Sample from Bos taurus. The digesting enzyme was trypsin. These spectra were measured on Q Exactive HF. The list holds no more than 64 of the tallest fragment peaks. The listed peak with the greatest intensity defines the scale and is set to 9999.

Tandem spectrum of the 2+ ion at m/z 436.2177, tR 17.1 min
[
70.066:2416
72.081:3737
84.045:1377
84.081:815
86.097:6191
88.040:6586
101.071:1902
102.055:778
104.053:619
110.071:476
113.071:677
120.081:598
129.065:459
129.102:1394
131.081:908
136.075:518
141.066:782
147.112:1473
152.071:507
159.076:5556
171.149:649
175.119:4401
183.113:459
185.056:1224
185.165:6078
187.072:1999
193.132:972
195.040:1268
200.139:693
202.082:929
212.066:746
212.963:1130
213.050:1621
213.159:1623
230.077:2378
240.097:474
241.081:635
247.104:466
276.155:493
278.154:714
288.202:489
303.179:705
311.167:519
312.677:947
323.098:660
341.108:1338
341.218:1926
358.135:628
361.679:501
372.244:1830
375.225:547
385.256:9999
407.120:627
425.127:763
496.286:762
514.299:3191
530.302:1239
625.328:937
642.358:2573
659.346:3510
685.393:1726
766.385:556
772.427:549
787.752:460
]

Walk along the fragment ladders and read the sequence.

The precursor ion (m/z 436.2177, charge 2+) has a neutral mass of 870.421 Da.

y ladder, starting at 19.018 for water plus a proton, read from the C-terminus:
y1 175.119: +156.101 = R
y2 288.202: +113.083 = L/I
y3 385.256: +97.054 = P
y4 514.299: +129.043 = E
y5 642.358: +128.059 = Q
The last y ion falls 229.07 short of MH+, which corresponds to possibly D + N

The b series goes from the N-terminus, and its starting value is a proton (1.007):
b2 230.077: +229.070 = possibly D + N
b3 358.135: +128.058 = Q

Partial sequence: <229.070>QEPLR. Any L could be I.

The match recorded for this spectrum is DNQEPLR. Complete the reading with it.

229.070 = DN (calculated 229.070)
Whole peptide: calculated 870.420 Da, measured 870.421.

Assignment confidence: almost certain
Peak labels: imm(P) at 70.066, imm(E-H2O) at 84.045, imm(L/I) at 86.097, a1 at 88.040, imm(Q) at 101.071, imm(E) at 102.055, y1 at 175.119, a2 at 202.082, b2-H2O at 212.066, b2-NH3 at 213.050, b2 at 230.077, y2 at 288.202, y5-H2O(2+) at 312.677, b3-NH3 at 341.108, b3 at 358.135, y3 at 385.256, y4-H2O at 496.286, y4 at 514.299, y5-NH3 at 625.328, y5 at 642.358